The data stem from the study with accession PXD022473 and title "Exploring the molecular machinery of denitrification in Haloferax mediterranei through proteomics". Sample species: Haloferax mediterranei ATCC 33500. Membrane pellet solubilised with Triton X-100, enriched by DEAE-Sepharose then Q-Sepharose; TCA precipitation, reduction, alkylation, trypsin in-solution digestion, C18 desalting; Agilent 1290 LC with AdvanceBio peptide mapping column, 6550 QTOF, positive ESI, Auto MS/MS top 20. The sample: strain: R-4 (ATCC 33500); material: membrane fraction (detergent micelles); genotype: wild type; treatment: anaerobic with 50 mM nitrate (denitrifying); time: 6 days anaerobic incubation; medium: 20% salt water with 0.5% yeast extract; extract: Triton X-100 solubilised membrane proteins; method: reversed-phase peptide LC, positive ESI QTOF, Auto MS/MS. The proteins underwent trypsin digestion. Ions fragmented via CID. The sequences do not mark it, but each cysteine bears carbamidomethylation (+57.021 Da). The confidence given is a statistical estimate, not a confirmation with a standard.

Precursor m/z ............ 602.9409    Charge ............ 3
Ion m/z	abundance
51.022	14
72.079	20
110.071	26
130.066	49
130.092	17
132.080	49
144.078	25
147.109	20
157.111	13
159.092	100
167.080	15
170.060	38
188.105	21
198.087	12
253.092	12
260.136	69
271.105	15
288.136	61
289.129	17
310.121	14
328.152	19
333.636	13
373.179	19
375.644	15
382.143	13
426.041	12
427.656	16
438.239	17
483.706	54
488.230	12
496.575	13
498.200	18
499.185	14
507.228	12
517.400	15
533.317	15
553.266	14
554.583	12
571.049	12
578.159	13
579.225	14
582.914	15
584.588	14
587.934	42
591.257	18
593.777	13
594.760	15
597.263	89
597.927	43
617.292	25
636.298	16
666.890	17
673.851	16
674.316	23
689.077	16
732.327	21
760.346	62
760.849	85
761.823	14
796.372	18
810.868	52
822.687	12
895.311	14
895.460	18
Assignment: WTGN(+0.98)GGSHNVAATDGSFK
ID confidence: 0.80
Precursor neutral mass: 1805.801 Da
Annotation: 159.092 Imm-W | 597.263 precursor-NH3^3 | 760.849 y16^2 isotope | 260.136 a2 | 760.346 y16^2 | 288.136 b2 | 810.868 y17^2 | 110.071 Imm-H | 617.292 y12^2 | 674.316 y14^2 | 72.079 Imm-V | 895.460 y9 | 796.372 y8 | 438.239 y4 | 636.298 y6-H2O | 553.266 y5 | 499.185 b5-H2O